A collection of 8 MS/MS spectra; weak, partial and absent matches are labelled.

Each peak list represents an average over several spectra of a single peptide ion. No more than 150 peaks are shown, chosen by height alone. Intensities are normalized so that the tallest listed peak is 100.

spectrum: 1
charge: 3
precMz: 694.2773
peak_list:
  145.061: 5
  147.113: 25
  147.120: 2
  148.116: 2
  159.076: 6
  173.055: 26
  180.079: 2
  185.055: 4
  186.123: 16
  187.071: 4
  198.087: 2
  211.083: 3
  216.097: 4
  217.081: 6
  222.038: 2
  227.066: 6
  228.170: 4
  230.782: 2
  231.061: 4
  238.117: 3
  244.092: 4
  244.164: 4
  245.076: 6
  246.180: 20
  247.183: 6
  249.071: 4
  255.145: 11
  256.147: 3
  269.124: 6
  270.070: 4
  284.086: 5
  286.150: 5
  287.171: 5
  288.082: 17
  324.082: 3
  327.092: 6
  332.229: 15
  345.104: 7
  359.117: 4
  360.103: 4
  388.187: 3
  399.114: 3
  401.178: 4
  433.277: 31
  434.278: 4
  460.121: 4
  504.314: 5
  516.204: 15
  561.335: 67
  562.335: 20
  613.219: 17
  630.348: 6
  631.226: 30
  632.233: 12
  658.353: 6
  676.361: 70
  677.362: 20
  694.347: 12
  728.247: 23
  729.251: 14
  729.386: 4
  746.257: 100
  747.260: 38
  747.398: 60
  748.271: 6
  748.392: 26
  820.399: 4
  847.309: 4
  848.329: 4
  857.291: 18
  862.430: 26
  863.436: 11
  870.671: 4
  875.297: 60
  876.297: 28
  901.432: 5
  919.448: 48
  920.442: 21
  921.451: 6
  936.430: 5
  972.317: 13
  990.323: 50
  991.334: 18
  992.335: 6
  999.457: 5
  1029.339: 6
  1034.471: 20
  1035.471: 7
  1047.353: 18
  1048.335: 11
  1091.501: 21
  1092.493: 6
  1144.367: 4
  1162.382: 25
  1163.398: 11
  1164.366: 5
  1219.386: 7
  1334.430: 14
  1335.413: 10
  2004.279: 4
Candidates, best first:
* ERDDDDEDGDGDADGATGKK: very high, 99%
Mods: none; Formula: C78H121N25O42; Calculated mass: 2079.8101 Da; Intensity explained: 88%; Cleavages seen: 17 of 19; Species: Mus musculus
Ion assignments:
- 147.113: y1 +K
- 332.229: y3 +GK
- 433.277: y4 +T
- 504.314: y5 +A
- 561.335: y6 +G
- 676.361: y7 +D
- 747.398: y8 +A
- 862.430: y9 +D
- 919.448: y10 +G
- 1034.471: y11 +D
- 1091.501: y12 +G
- 286.150: b2 +ER
- 401.178: b3 +D
- 516.204: b4 +D
- 631.226: b5 +D
- 746.257: b6 +D
- 875.297: b7 +E
- 990.323: b8 +D
- 1047.353: b9 +G
- 1162.382: b10 +D
- 1219.386: b11 +G
- 1334.430: b12 +D
- 658.353: y7-H2O
- 729.386: y8-H2O
- 901.432: y10-H2O
- 269.124: b2-NH3
- 613.219: b5-H2O
- 728.247: b6-H2O
- 857.291: b7-H2O
- 972.317: b8-H2O
- 1029.339: b9-H2O
- 1144.367: b10-H2O
- 847.309: a7
- 145.061: internal-DG-CO
- 159.076: internal-TG
- 173.055: internal-DG
- 186.123: internal-GK
- 187.071: internal-DA
- 217.081: internal-DE-CO
- 227.066: internal-DE-H2O
- 231.061: internal-DD
- 244.092: internal-GDA
- 245.076: internal-DE
- 287.171: internal-TGK
- 288.082: internal-DGD
- 345.104: internal-DGDG
- 359.117: internal-DGDA
- 360.103: internal-DDE
- 148.116: y1 13C
- 434.278: y4 13C
- 562.335: y6 13C
- 632.233: b5 13C
- 677.362: y7 13C
- 729.251: b6-H2O 13C
- 747.260: b6 13C
- 748.271: b6 13C2
- 748.392: y8 13C
- 863.436: y9 13C
- 876.297: b7 13C
- 920.442: y10 13C
- 921.451: y10 13C2
- 991.334: b8 13C
- 992.335: b8 13C2
- 1035.471: y11 13C
- 1092.493: y12 13C
- 1163.398: b10 13C
- 1335.413: b12 13C

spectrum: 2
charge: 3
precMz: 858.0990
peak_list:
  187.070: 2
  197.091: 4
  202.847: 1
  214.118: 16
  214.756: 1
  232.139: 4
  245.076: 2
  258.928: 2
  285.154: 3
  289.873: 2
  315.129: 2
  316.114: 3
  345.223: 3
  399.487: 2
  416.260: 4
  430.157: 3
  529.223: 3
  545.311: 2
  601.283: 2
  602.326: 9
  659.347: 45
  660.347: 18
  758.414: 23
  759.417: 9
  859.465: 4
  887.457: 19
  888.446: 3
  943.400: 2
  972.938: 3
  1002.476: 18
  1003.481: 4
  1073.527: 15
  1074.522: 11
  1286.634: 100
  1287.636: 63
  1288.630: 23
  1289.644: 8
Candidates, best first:
* EKSAVSC(+57.02)LWAKVNPDEVGGEALGR: high, 90%
Mods: carbamidomethylation on C7; Formula: C110H178N32O37S; Calculated mass: 2571.2751 Da; Intensity explained: 65%; Cleavages seen: 9 of 23; Species: Mus musculus
Ion assignments:
- 232.139: y2 +GR
- 345.223: y3 +L
- 416.260: y4 +A
- 545.311: y5 +E
- 659.347: y7 +GG
- 758.414: y8 +V
- 887.457: y9 +E
- 1002.476: y10 +D
- 602.326: b6
- 1286.634: p²⁺
- 187.070: internal-GE
- 214.118: internal-VN
- 245.076: internal-DE
- 315.129: internal-GGEA
- 660.347: y7 13C
- 759.417: y8 13C
- 888.446: y9 13C
- 1003.481: y10 13C

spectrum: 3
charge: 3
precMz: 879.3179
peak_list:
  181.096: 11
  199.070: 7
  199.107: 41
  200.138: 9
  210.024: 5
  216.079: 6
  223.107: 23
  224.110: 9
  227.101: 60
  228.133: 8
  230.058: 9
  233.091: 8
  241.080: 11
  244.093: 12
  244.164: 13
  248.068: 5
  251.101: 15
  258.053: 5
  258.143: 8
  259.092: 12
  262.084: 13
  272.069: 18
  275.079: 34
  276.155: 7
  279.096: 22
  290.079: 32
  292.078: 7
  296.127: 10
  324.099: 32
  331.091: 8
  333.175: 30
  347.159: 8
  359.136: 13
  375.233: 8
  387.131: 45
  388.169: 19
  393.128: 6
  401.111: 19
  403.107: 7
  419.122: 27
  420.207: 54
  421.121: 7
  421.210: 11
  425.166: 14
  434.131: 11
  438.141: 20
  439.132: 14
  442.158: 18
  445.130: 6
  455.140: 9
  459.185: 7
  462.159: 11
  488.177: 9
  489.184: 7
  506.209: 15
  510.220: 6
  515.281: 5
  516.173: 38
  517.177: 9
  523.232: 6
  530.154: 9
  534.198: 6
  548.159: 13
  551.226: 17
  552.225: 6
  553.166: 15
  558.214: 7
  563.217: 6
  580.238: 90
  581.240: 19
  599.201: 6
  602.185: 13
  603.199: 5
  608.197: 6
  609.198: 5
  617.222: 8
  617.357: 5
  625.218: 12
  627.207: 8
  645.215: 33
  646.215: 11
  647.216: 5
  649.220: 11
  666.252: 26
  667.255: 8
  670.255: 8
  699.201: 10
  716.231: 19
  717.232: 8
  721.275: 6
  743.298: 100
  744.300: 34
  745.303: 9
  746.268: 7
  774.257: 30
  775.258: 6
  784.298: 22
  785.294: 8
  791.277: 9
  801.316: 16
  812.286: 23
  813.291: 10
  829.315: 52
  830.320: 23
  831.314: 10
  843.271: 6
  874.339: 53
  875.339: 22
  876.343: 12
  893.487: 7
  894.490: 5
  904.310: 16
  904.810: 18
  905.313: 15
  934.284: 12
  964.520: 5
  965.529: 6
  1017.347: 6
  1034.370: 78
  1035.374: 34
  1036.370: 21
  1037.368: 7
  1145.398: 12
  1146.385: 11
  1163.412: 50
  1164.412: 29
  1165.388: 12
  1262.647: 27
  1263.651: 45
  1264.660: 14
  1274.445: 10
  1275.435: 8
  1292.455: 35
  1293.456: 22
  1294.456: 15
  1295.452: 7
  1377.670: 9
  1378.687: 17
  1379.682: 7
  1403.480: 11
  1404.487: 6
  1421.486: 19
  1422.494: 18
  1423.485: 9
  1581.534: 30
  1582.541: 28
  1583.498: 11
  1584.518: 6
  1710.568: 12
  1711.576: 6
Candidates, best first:
* YDYC(+57.02)NIPEC(+57.02)EEEC(+57.02)MYC(+57.02)SGEK: very high, 99%
Mods: carbamidomethylation on C4, carbamidomethylation on C9, carbamidomethylation on C13 and carbamidomethylation on C16; Formula: C107H154N26O42S5; Calculated mass: 2634.9317 Da; Intensity explained: 75%; Cleavages seen: 17 of 19; Species: Mus musculus
Ion assignments:
- 276.155: y2 +EK
- 333.175: y3 +G
- 420.207: y4 +S
- 580.238: y5 +C(+57.02)
- 743.298: y6 +Y
- 874.339: y7 +M
- 1034.370: y8 +C(+57.02)
- 1163.412: y9 +E
- 1292.455: y10 +E
- 1421.486: y11 +E
- 1581.534: y12 +C(+57.02)
- 1710.568: y13 +E
- 904.310: y14²⁺ +P
- 279.096: b2 +YD
- 442.158: b3 +Y
- 602.185: b4 +C(+57.02)
- 716.231: b5 +N
- 829.315: b6 +I
- 258.143: y2-H2O
- 1017.347: y8-NH3
- 1145.398: y9-H2O
- 1146.385: y9-NH3
- 1274.445: y10-H2O
- 1403.480: y11-H2O
- 699.201: b5-NH3
- 812.286: b6-NH3
- 251.101: a2
- 801.316: a6
- 199.107: internal-PE-CO
- 200.138: internal-NI-CO
- 227.101: internal-PE
- 228.133: internal-NI
- 230.058: internal-C(+57.02)S-H2O
- 241.080: internal-EE-H2O
- 248.068: internal-C(+57.02)S
- 259.092: internal-EE
- 262.084: internal-EC(+57.02)-CO
- 272.069: internal-EC(+57.02)-H2O
- 275.079: internal-C(+57.02)N
- 290.079: internal-EC(+57.02)
- 292.078: internal-C(+57.02)M
- 324.099: internal-YC(+57.02)
- 387.131: internal-PEC(+57.02)
- 388.169: internal-C(+57.02)NI
- 401.111: internal-EC(+57.02)E-H2O
- 403.107: internal-EC(+57.02)M-H2O
- 419.122: internal-EC(+57.02)E
- 421.121: internal-EC(+57.02)M
- 434.131: internal-C(+57.02)SGE
- 438.141: internal-YC(+57.02)N
- 439.132: internal-DYC(+57.02)
- 455.140: internal-C(+57.02)MY
- 516.173: internal-PEC(+57.02)E
- 548.159: internal-EC(+57.02)EE
- 551.226: internal-YC(+57.02)NI
- 553.166: internal-DYC(+57.02)N
- 645.215: internal-PEC(+57.02)EE
- 774.257: internal-PEC(+57.02)EEE
- 421.210: y4 13C
- 517.177: internal-PEC(+57.02)E 13C
- 552.225: internal-YC(+57.02)NI 13C
- 581.240: y5 13C
- 603.199: b4 13C
- 646.215: internal-PEC(+57.02)EE 13C
- 647.216: internal-PEC(+57.02)EE 13C2
- 717.232: b5 13C
- 744.300: y6 13C
- 745.303: y6 13C2
- 775.258: internal-PEC(+57.02)EEE 13C
- 813.291: b6-NH3 13C
- 830.320: b6 13C
- 831.314: b6 13C2
- 875.339: y7 13C
- 876.343: y7 13C2
- 904.810: y14²⁺ 13C
- 905.313: y14²⁺ 13C2
- 1035.374: y8 13C
- 1036.370: y8 13C2
- 1037.368: y8 13C3
- 1164.412: y9 13C
- 1275.435: y10-H2O 13C
- 1293.456: y10 13C
- 1294.456: y10 13C2
- 1295.452: y10 13C3
- 1404.487: y11-H2O 13C
- 1422.494: y11 13C
- 1423.485: y11 13C2
- 1582.541: y12 13C
- 1711.576: y13 13C

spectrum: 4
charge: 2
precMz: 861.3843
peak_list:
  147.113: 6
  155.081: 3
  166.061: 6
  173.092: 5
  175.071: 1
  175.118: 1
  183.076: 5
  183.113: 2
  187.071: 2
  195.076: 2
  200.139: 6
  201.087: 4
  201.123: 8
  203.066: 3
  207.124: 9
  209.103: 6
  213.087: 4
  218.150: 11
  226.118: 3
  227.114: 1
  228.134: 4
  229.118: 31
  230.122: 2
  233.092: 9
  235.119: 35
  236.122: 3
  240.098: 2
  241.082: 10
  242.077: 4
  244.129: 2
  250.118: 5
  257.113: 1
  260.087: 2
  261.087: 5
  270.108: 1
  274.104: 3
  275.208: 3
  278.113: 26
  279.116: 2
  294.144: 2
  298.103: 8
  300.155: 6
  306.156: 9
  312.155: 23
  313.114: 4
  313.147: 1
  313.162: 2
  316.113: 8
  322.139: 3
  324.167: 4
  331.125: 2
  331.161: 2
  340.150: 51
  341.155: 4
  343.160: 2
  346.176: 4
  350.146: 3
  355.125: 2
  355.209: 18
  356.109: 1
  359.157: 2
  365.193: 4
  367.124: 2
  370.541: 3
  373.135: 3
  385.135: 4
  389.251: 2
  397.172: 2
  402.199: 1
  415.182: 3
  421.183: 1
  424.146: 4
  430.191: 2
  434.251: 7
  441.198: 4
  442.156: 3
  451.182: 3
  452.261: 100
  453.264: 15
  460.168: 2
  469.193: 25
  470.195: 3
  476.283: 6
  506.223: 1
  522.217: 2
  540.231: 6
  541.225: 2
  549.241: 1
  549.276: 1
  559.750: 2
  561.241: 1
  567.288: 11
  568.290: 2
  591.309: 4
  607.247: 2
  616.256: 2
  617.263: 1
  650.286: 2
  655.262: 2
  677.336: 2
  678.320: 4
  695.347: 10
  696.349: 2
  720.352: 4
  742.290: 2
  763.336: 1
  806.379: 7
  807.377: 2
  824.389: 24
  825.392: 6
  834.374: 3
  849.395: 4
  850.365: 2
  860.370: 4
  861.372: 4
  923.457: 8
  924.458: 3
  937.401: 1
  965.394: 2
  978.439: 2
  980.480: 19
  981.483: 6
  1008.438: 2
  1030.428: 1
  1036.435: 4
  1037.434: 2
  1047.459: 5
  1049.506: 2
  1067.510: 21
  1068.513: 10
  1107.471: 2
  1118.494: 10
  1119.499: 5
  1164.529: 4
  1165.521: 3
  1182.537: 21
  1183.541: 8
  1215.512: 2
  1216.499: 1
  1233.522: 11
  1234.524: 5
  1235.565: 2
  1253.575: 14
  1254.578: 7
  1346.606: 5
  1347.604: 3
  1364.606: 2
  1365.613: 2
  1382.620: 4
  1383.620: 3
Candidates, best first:
* Q(-17.03)EVEADSGVEQDPHAK: very high, 99%
Mods: cyclisation to pyroglutamate on Q1; Formula: C71H108N20O30; Calculated mass: 1720.7540 Da; Intensity explained: 75%; Cleavages seen: 14 of 15; Species: Mus musculus
Ion assignments:
- 147.113: y1 +K
- 218.150: y2 +A
- 355.209: y3 +H
- 452.261: y4 +P
- 567.288: y5 +D
- 695.347: y6 +Q
- 824.389: y7 +E
- 923.457: y8 +V
- 980.480: y9 +G
- 1067.510: y10 +S
- 1182.537: y11 +D
- 1253.575: y12 +A
- 1382.620: y13 +E
- 241.082: b2 +Q(-17.03)E
- 340.150: b3 +V
- 469.193: b4 +E
- 540.231: b5 +A
- 655.262: b6 +D
- 742.290: b7 +S
- 200.139: y2-H2O
- 201.123: y2-NH3
- 434.251: y4-H2O
- 549.276: y5-H2O
- 677.336: y6-H2O
- 678.320: y6-NH3
- 806.379: y7-H2O
- 1049.506: y10-H2O
- 1164.529: y11-H2O
- 1235.565: y12-H2O
- 1364.606: y13-H2O
- 322.139: b3-H2O
- 451.182: b4-H2O
- 522.217: b5-H2O
- 213.087: a2
- 312.155: a3
- 441.198: a4
- 861.372: p²⁺
- 173.092: internal-EA-CO
- 175.071: internal-DS-CO
- 183.076: internal-EA-H2O
- 187.071: internal-AD
- 201.087: internal-EA
- 203.066: internal-DS
- 207.124: internal-PH-CO
- 209.103: internal-HA
- 226.118: internal-SGV-H2O
- 229.118: internal-EV
- 235.119: internal-PH
- 242.077: internal-DSG-H2O
- 244.129: internal-SGV
- 260.087: internal-DSG
- 274.104: internal-ADS
- 298.103: internal-EAD-H2O
- 300.155: internal-VEA
- 306.156: internal-PHA
- 316.113: internal-EAD
- 331.125: internal-ADSG
- 350.146: internal-DPH
- 355.125: internal-EQD-H2O
- 359.157: internal-DSGV
- 373.135: internal-EQD
- 415.182: internal-VEAD
- 421.183: internal-DPHA
- 470.195: internal-EQDP
- 230.122: internal-EV 13C
- 236.122: internal-PH 13C
- 313.162: a3 13C
- 341.155: b3 13C
- 453.264: y4 13C
- 541.225: b5 13C
- 568.290: y5 13C
- 696.349: y6 13C
- 807.377: y7-H2O 13C
- 825.392: y7 13C
- 924.458: y8 13C
- 981.483: y9 13C
- 1068.513: y10 13C
- 1165.521: y11-H2O 13C
- 1183.541: y11 13C
- 1254.578: y12 13C
- 1365.613: y13-H2O 13C
- 1383.620: y13 13C

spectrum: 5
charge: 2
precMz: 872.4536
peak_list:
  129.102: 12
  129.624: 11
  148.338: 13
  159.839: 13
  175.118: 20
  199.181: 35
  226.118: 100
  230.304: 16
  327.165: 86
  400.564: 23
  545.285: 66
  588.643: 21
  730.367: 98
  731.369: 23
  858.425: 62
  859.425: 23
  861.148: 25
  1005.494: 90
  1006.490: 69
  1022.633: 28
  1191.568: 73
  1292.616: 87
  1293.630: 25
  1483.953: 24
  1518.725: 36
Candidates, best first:
* LLPQTWFQGGAPC(+57.02)LR: very high, 99%
Mods: carbamidomethylation on C13; Formula: C80H122N22O20S; Calculated mass: 1742.8926 Da; Intensity explained: 80%; Cleavages seen: 7 of 14; Species: Mus musculus
Ion assignments:
- 175.118: y1 +R
- 545.285: y4 +PC(+57.02)L
- 730.367: y7 +GGA
- 858.425: y8 +Q
- 1005.494: y9 +F
- 1191.568: y10 +W
- 1292.616: y11 +T
- 199.181: a2
- 226.118: internal-PQ
- 327.165: internal-PQT
- 731.369: y7 13C
- 859.425: y8 13C
- 1006.490: y9 13C
- 1293.630: y11 13C

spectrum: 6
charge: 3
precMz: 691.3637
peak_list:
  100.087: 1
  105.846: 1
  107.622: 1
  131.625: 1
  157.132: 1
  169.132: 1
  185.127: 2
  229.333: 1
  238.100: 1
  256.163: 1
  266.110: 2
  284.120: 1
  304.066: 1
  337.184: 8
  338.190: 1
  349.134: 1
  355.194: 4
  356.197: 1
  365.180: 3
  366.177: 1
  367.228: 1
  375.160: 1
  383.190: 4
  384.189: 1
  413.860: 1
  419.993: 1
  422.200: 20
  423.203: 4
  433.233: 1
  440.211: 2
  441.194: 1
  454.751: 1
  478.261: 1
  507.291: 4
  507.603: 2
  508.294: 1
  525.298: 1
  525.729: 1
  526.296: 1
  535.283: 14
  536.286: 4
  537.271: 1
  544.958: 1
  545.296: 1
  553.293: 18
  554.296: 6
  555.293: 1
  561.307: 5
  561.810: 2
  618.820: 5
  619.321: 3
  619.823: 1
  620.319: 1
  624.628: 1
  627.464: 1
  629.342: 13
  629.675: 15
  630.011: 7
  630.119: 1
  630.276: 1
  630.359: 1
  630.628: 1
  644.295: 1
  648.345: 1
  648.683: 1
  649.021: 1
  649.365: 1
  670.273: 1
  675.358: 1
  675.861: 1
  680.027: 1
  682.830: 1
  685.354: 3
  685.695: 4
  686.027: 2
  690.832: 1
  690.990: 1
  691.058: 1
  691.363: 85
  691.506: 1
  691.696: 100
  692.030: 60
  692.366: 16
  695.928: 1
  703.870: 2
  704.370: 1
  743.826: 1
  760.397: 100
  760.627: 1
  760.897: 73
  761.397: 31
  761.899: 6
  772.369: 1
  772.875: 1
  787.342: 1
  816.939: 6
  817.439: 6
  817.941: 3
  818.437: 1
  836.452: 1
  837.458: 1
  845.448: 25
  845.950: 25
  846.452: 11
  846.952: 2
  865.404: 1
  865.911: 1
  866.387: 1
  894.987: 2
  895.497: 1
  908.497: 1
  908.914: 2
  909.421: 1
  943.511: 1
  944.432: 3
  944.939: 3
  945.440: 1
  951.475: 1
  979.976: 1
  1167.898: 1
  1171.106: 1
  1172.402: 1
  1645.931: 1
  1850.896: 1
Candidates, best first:
* GPDIGLLGLSLGADVC(+57.02)LIMAS: low, 60%
Ion assignments:
- 383.190: b4
- 440.211: b5 +G
- 553.293: b6 +L
- 365.180: b4-H2O
- 422.200: b5-H2O
- 535.283: b6-H2O
- 355.194: a4
- 525.298: a6
- 685.354: p-H2O³⁺
- 685.695: p-NH3³⁺
- 691.363: p³⁺
- 356.197: a4 13C
- 366.177: b4-H2O 13C
- 384.189: b4 13C
- 423.203: b5-H2O 13C
- 526.296: a6 13C
- 536.286: b6-H2O 13C
- 554.296: b6 13C
- 555.293: b6 13C2
- 686.027: p-NH3³⁺ 13C
- 691.696: p³⁺ 13C
- 692.030: p³⁺ 13C2
- 692.366: p³⁺ 13C3

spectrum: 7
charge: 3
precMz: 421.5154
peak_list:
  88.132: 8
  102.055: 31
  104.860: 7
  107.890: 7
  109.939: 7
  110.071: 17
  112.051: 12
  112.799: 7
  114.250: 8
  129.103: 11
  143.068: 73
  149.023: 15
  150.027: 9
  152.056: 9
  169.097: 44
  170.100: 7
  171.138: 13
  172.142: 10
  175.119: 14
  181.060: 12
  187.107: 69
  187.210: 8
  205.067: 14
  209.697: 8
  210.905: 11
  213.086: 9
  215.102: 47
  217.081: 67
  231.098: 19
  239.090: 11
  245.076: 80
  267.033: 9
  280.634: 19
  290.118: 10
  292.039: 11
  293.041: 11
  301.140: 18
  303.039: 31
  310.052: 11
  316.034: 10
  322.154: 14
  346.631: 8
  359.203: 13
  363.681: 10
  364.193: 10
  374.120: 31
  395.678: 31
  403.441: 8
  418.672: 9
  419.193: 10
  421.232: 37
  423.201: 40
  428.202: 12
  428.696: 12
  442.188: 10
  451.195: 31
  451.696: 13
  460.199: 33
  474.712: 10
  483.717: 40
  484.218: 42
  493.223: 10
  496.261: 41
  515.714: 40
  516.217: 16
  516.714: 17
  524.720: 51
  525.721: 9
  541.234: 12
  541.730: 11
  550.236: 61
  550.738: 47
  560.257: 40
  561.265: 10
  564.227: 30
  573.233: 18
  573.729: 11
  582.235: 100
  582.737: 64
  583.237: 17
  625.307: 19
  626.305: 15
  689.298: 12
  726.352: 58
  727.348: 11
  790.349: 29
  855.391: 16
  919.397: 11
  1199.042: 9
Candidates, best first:
* VDEETEHTM(+15.99)R: very high, 99%
Mods: oxidation on M9; Formula: C49H79N15O22S; Calculated mass: 1261.5245 Da; Intensity explained: 57%; Cleavages seen: 9 of 9; Species: Mus musculus
Ion assignments:
- 175.119: y1 +R
- 322.154: y2 +M(+15.99)
- 423.201: y3 +T
- 560.257: y4 +H
- 280.634: y4²⁺
- 689.298: y5 +E
- 790.349: y6 +T
- 395.678: y6²⁺
- 919.397: y7 +E
- 460.199: y7²⁺
- 524.720: y8²⁺ +E
- 582.235: y9²⁺ +D
- 215.102: b2 +VD
- 359.203: y3-CH4SO
- 496.261: y4-CH4SO
- 625.307: y5-CH4SO
- 726.352: y6-CH4SO
- 363.681: y6-CH4SO²⁺
- 855.391: y7-CH4SO
- 428.202: y7-CH4SO²⁺
- 451.195: y7-H2O²⁺
- 515.714: y8-H2O²⁺
- 550.236: y9-CH4SO²⁺
- 573.233: y9-H2O²⁺
- 187.107: a2
- 374.120: internal-DEE
- 102.055: Imm-E
- 110.071: Imm-H
- 428.696: y7-CH4SO²⁺ 13C
- 451.696: y7-H2O²⁺ 13C
- 516.217: y8-H2O²⁺ 13C
- 516.714: y8-H2O²⁺ 13C2
- 550.738: y9-CH4SO²⁺ 13C
- 561.265: y4 13C
- 573.729: y9-H2O²⁺ 13C
- 582.737: y9²⁺ 13C
- 583.237: y9²⁺ 13C2
- 626.305: y5-CH4SO 13C
- 727.348: y6-CH4SO 13C

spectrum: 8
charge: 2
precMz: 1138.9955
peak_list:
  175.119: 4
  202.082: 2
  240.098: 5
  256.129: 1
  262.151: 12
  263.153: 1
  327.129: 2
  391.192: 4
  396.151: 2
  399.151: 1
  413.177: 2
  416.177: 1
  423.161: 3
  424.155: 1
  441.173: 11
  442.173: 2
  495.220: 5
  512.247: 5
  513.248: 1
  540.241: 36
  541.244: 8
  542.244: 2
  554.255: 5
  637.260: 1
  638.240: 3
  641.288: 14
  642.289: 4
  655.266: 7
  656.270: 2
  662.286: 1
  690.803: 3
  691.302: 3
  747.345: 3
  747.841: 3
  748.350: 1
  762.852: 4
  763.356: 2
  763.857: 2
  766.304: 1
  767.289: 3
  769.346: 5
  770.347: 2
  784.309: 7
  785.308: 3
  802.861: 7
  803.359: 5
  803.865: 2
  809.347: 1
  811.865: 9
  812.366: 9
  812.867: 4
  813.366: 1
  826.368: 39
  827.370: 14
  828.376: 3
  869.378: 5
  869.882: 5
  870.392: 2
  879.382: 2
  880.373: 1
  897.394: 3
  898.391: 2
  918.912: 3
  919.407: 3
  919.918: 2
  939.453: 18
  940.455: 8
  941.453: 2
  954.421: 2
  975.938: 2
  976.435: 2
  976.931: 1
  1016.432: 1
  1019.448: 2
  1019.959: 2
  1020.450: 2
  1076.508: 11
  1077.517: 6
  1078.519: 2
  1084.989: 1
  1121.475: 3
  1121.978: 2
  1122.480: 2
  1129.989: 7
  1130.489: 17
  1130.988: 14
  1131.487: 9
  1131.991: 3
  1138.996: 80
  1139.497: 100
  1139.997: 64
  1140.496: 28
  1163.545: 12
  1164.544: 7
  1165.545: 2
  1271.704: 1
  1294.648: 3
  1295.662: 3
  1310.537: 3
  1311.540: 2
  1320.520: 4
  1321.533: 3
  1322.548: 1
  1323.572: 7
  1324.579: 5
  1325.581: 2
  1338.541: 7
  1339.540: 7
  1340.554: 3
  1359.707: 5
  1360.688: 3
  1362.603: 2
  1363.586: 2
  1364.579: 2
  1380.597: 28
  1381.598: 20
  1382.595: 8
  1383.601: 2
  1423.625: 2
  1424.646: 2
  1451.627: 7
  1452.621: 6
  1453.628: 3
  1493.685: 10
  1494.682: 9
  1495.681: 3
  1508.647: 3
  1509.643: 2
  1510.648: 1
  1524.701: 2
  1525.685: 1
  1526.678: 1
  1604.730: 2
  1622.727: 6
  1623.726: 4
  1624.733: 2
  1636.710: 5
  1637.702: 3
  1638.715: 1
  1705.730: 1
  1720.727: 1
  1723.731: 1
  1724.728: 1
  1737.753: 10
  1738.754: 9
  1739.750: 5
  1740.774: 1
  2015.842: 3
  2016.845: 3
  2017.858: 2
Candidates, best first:
* Q(-17.03)QSNVDELGC(+57.02)SHLGQSYESR: very high, 99%
Mods: cyclisation to pyroglutamate on Q1 and carbamidomethylation on C10; Formula: C92H141N29O37S; Calculated mass: 2275.9764 Da; Intensity explained: 94%; Cleavages seen: 18 of 19; Species: Mus musculus
Ion assignments:
- 175.119: y1 +R
- 262.151: y2 +S
- 391.192: y3 +E
- 554.255: y4 +Y
- 641.288: y5 +S
- 769.346: y6 +Q
- 826.368: y7 +G
- 939.453: y8 +L
- 1076.508: y9 +H
- 1163.545: y10 +S
- 1323.572: y11 +C(+57.02)
- 662.286: y11²⁺
- 1380.597: y12 +G
- 690.803: y12²⁺
- 1493.685: y13 +L
- 747.345: y13²⁺
- 1622.727: y14 +E
- 811.865: y14²⁺
- 1737.753: y15 +D
- 869.378: y15²⁺
- 918.912: y16²⁺ +V
- 975.938: y17²⁺ +N
- 1019.448: y18²⁺ +S
- 240.098: b2 +Q(-17.03)Q
- 327.129: b3 +S
- 441.173: b4 +N
- 540.241: b5 +V
- 655.266: b6 +D
- 784.309: b7 +E
- 897.394: b8 +L
- 954.421: b9 +G
- 1338.541: b12 +C(+57.02)SH
- 1451.627: b13 +L
- 1508.647: b14 +G
- 1636.710: b15 +Q
- 1723.731: b16 +S
- 2015.842: b18 +YE
- 809.347: y7-NH3
- 802.861: y14-H2O²⁺
- 1720.727: y15-NH3
- 423.161: b4-H2O
- 637.260: b6-H2O
- 638.240: b6-NH3
- 766.304: b7-H2O
- 767.289: b7-NH3
- 879.382: b8-H2O
- 880.373: b8-NH3
- 1320.520: b12-H2O
- 1705.730: b16-H2O
- 413.177: a4
- 512.247: a5
- 1310.537: a12
- 1423.625: a13
- 1129.989: p-H2O²⁺
- 1130.489: p-NH3²⁺
- 1138.996: p²⁺
- 202.082: internal-SN
- 416.177: internal-SNVD
- 263.153: y2 13C
- 442.173: b4 13C
- 513.248: a5 13C
- 541.244: b5 13C
- 542.244: b5 13C2
- 642.289: y5 13C
- 656.270: b6 13C
- 691.302: y12²⁺ 13C
- 747.841: y13²⁺ 13C
- 748.350: y13²⁺ 13C2
- 770.347: y6 13C
- 785.308: b7 13C
- 803.359: y14-H2O²⁺ 13C
- 803.865: y14-H2O²⁺ 13C2
- 812.366: y14²⁺ 13C
- 812.867: y14²⁺ 13C2
- 813.366: y14²⁺ 13C3
- 827.370: y7 13C
- 828.376: y7 13C2
- 869.882: y15²⁺ 13C
- 870.392: y15²⁺ 13C2
- 898.391: b8 13C
- 919.407: y16²⁺ 13C
- 919.918: y16²⁺ 13C2
- 940.455: y8 13C
- 941.453: y8 13C2
- 976.435: y17²⁺ 13C
- 976.931: y17²⁺ 13C2
- 1019.959: y18²⁺ 13C
- 1020.450: y18²⁺ 13C2
- 1077.517: y9 13C
- 1078.519: y9 13C2
- 1130.988: p-NH3²⁺ 13C
- 1131.487: p-NH3²⁺ 13C2
- 1131.991: p-NH3²⁺ 13C3
- 1139.497: p²⁺ 13C
- 1139.997: p²⁺ 13C2
- 1140.496: p²⁺ 13C3
- 1164.544: y10 13C
- 1165.545: y10 13C2
- 1311.540: a12 13C
- 1321.533: b12-H2O 13C
- 1322.548: b12-H2O 13C2
- 1324.579: y11 13C
- 1325.581: y11 13C2
- 1339.540: b12 13C
- 1340.554: b12 13C2
- 1381.598: y12 13C
- 1382.595: y12 13C2
- 1383.601: y12 13C3
- 1424.646: a13 13C
- 1452.621: b13 13C
- 1453.628: b13 13C2
- 1494.682: y13 13C
- 1495.681: y13 13C2
- 1509.643: b14 13C
- 1510.648: b14 13C2
- 1623.726: y14 13C
- 1624.733: y14 13C2
- 1637.702: b15 13C
- 1638.715: b15 13C2
- 1724.728: b16 13C
- 1738.754: y15 13C
- 1739.750: y15 13C2
- 1740.774: y15 13C3
- 2016.845: b18 13C
- 2017.858: b18 13C2

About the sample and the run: organism=Mus musculus. The technique used to fragment the peptides was HCD.